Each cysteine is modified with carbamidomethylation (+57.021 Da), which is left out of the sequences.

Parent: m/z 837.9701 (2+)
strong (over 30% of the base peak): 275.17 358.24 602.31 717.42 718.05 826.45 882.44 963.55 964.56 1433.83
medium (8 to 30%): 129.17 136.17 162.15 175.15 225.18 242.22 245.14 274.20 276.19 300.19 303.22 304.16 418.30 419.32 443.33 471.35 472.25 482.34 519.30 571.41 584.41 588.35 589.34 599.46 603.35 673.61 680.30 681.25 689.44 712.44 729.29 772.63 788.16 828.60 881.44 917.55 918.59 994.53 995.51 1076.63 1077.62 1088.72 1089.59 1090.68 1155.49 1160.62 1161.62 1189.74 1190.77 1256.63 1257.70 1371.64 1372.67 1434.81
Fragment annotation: y1 = 175.15, b2-NH3 = 225.18, b2 = 242.22, y2 = 274.20, y9²⁺ = 482.34, a5 = 571.41, b5 = 599.46, y6 = 680.30, b6 = 712.44, y13²⁺ = 717.42, y9 = 963.55, y9+i = 964.56, y10 = 1076.63, y10+i = 1077.62, y11 = 1189.74, y11+i = 1190.77, y13 = 1433.83, y13+i = 1434.81
Putative peptide: IQPFLLPSVGPHDVR (99%)
Modifications: none; Molecular formula: C78H123N21O20; Monoisotopic mass: 1673.9253 Da; Intensity explained: 37%; Backbone bonds with an ion: 7 of 14; Order not fixed by the main ion series: I1-Q2, P3-F4, P7-V9, G10-D13

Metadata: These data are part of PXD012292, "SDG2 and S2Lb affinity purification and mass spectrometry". This sample is of Arabidopsis thaliana origin. Affinity purification-mass spectrometry was used to identify proteins interacting with the Arabidopsis histone H3K4 methyltransferase SDG2 and the COMPASS-like subunit S2Lb. Immunoprecipitates from myc-SDG2 and S2Lb-GFP expressing seedlings were compared with wild-type seedling controls across biological replicates. The sample: material: seedlings; time: 10 days old. Protease for the digest: trypsin. Analysis was carried out on Orbitrap Fusion. Expect fragment mass errors of up to 0.5 m/z.